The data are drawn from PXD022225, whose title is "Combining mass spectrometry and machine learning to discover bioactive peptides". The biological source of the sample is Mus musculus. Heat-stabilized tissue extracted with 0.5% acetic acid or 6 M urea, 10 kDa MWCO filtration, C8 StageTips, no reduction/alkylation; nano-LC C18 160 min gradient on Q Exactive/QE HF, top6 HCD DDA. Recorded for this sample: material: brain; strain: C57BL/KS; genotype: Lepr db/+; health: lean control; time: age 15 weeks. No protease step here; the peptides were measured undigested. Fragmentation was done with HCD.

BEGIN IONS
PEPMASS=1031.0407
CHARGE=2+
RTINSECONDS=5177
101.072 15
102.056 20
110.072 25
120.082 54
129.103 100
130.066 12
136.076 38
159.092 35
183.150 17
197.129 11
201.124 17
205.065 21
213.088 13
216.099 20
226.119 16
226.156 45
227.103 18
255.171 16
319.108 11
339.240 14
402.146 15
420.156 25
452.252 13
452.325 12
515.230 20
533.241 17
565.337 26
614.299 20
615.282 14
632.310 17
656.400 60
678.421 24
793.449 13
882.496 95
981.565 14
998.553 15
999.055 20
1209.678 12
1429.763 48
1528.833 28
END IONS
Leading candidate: GM[Oxidation]NTLVGYDLVPEPKIIDA, 0.99
Mods: oxidation on M2
Calculated monoisotopic mass: 2060.0500 Da
Protein's organism: Mus musculus
Neutral mass: 2060.067 Da
Residues the ladder does not order: G1-M2, G7-Y8, D9-L10, P12-E13, P14-A19
Annotation: imm(E) at 102.056, imm(Y) at 136.076, internal-VP at 197.129, b2 at 205.065, internal-NT at 216.099, internal-PK at 226.156, internal-PE at 227.103, b3 at 319.108, internal-PKI at 339.240, b4-18 at 402.146, b4 at 420.156, internal-PEPK at 452.252, internal-PKII at 452.325, b5-18 at 515.230, b5 at 533.241, internal-PEPKI at 565.337, b6-18 at 614.299, b6-17 at 615.282, b6 at 632.310, y6 at 656.400, internal-PEPKII at 678.421, y8 at 882.496, y9 at 981.565, y11 at 1209.678, y13 at 1429.763, y14 at 1528.833